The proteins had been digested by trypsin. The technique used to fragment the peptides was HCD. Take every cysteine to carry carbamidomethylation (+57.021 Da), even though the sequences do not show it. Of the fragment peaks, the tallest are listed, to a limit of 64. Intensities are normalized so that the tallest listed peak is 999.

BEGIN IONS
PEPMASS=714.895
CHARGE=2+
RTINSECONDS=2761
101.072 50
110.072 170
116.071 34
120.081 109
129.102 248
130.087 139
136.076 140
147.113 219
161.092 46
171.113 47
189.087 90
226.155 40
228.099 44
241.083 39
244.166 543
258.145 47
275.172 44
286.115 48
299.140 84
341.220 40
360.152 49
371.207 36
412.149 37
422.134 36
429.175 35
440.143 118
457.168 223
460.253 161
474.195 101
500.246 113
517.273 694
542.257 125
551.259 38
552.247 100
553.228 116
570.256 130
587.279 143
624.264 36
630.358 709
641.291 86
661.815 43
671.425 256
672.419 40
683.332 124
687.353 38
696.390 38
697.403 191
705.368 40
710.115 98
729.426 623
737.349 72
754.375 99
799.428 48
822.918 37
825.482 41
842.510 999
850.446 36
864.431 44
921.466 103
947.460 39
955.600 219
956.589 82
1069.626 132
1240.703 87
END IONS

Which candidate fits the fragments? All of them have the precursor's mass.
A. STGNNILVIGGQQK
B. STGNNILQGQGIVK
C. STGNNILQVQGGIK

Pick A, STGNNILVIGGQQK. Matching the b and y ions to the spectrum gives 14 for A, 10 for B and 10 for C.

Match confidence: confident
Peak labels:
  842.51 y8
  630.36 y6
  517.27 y5
  729.43 y7
  129.10 y1-H2O
  457.17 b5-NH3
  147.11 y1
  955.60 y9
  460.25 y4
  587.28 b6
  130.09 y1-NH3
  570.26 b6-NH3
  683.33 b7-NH3
  500.25 y5-NH3
  474.20 b5
  189.09 b2
  1240.70 y12
  101.07 imm(Q)
  360.15 b4
  799.43 b8
  286.12 internal-GNN
  258.15 y2-NH3
  171.11 internal-IG
  161.09 a2
  228.10 b3-H2O
  275.17 y2
  825.48 y8-NH3
  341.22 internal-NIL